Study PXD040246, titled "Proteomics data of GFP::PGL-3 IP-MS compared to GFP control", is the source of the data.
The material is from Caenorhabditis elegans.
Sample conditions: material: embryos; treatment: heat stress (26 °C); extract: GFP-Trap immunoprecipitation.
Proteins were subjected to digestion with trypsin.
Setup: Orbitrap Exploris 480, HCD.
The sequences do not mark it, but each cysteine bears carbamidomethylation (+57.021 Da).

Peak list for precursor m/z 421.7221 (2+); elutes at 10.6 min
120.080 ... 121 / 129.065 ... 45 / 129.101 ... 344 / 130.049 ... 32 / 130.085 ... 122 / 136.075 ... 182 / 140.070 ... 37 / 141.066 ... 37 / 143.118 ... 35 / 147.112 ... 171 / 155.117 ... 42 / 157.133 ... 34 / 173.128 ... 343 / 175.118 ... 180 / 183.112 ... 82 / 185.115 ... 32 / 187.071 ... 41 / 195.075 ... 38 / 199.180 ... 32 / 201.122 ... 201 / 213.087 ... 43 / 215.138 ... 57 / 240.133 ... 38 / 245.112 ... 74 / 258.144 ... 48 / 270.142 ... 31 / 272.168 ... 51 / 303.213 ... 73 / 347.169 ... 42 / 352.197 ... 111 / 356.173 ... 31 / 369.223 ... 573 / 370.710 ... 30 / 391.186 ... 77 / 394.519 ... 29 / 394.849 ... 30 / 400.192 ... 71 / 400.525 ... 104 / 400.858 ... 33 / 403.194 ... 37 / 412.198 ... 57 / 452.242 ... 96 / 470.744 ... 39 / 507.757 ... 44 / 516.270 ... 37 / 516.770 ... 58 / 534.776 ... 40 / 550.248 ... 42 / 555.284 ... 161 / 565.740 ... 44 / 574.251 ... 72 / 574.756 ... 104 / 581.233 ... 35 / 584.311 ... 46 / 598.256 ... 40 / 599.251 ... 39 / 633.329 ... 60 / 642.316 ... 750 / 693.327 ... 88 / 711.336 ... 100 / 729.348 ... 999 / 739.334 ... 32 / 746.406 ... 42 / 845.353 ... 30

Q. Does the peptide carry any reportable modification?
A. No, none to report.

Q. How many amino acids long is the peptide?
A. Residue count: 8.

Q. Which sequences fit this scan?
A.
1) ISSGEPPR (near certain, 99%)

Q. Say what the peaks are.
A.
175.118 y1
272.168 y2
369.223 y3
555.284 y5
642.316 y6
729.348 y7
201.122 b2
352.197 y3-17
711.336 y7-18
356.173 y7-18^2
183.112 b2-18
270.142 b3-18
173.128 a2
187.071 internal GE

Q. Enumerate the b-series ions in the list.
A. b2.

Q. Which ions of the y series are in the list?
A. y1, y2, y3, y5, y6 and y7.

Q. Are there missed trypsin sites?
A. There are none.

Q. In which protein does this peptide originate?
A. RRM domain-containing protein (hrpf-2, Q8MXR2), residues 55 to 62.